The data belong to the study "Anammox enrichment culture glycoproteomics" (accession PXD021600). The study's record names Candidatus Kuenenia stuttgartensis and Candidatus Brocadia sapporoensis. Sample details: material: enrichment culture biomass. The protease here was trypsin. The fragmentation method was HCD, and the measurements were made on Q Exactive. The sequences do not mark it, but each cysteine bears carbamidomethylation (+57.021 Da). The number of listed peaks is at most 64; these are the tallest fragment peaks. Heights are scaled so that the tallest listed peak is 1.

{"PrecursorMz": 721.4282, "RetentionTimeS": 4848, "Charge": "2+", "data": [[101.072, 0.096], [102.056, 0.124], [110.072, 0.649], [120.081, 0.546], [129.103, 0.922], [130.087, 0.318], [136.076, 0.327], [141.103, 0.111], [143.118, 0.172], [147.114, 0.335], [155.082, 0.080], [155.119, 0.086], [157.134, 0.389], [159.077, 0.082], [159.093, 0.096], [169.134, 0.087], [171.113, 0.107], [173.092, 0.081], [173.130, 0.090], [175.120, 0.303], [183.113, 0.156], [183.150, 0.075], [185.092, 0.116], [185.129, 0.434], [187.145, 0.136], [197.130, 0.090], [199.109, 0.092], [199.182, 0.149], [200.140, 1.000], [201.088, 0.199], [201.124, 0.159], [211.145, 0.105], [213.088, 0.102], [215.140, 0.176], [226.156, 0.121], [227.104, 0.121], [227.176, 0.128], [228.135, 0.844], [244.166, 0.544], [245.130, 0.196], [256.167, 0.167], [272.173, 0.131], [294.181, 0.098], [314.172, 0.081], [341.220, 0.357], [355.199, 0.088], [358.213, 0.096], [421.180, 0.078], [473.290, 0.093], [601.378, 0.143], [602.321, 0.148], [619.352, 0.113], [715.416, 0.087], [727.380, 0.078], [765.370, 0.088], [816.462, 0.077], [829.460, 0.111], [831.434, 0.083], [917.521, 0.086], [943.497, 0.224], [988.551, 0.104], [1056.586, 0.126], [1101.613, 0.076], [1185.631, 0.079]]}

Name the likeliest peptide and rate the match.
- NIILATGSAPFIPK | 0.99

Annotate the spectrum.
120.081 = imm F, 129.103 = y1-H2O, 130.087 = y1-NH3, 147.114 = y1, 200.140 = a2, 226.156 = y2-H2O, 228.135 = b2, 244.166 = y2, 341.220 = b3, 358.213 = internal-PFI, 601.378 = y5, 816.462 = y8, 917.521 = y9, 988.551 = y10

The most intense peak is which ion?
The signal at m/z 200.140 is annotated a2: the first 2 residues (NI), charge 1+, minus CO.